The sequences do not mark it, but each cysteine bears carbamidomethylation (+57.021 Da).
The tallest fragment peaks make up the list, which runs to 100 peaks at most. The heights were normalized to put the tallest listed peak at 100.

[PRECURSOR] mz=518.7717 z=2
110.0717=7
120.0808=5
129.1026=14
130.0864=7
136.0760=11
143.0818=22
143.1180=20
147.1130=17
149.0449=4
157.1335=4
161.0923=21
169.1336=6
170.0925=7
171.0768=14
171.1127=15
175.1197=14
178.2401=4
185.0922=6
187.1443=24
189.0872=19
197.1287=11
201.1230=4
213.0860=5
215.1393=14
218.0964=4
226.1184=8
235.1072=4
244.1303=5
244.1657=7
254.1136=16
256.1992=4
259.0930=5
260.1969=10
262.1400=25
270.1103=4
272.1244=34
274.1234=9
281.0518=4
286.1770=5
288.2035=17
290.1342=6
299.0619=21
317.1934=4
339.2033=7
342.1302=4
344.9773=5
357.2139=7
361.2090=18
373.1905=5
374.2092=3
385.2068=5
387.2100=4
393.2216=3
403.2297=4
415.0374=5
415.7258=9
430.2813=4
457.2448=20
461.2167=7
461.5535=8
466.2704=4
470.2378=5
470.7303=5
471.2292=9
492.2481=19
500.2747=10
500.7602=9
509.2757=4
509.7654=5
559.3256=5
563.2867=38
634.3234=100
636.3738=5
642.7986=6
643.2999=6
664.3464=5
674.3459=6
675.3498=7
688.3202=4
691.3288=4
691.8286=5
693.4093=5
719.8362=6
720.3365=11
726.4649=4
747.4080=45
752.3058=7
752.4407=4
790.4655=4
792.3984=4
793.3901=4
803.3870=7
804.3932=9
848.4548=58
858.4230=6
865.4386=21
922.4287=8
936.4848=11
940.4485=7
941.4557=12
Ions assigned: 147.1130 = y1 +K; 262.1400 = y2 +D; 361.2090 = y3 +V; 492.2481 = y4 +M; 563.2867 = y5 +A; 634.3234 = y6 +A; 747.4080 = y7 +L; 374.2092 = y7^2+; 848.4548 = y8 +T; 189.0872 = b2 +ST; 290.1342 = b3 +T; 129.1026 = y1-18; 130.0864 = y1-17; 244.1303 = y2-18; 415.7258 = y8-18^2+; 171.0768 = b2-18; 272.1244 = b3-18; 385.2068 = b4-18; 161.0923 = a2; 509.7654 = p-18^2+; 143.0818 = int. AA; 187.1443 = int. TL-28; 197.1287 = int. TL-18; 215.1393 = int. TL; 274.1234 = int. AAM; 286.1770 = int. TLA; 357.2139 = int. TLAA; 373.1905 = int. AAMV
Plausible peptides:
  STTLAAMVDK (prob. 0.99)
Modified residues: none; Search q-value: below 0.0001; Order not fixed by the main ion series: S1-T2

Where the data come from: The sample was prepared from Moorella thermoacetica ATCC 39073. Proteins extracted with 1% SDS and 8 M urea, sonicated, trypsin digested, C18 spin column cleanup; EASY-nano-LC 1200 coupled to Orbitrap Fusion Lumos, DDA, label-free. Experimental condition: strain: ATCC 39073. The protein sample was treated with trypsin for digestion. Fragment spectra were generated by HCD and measured on Orbitrap Fusion Lumos.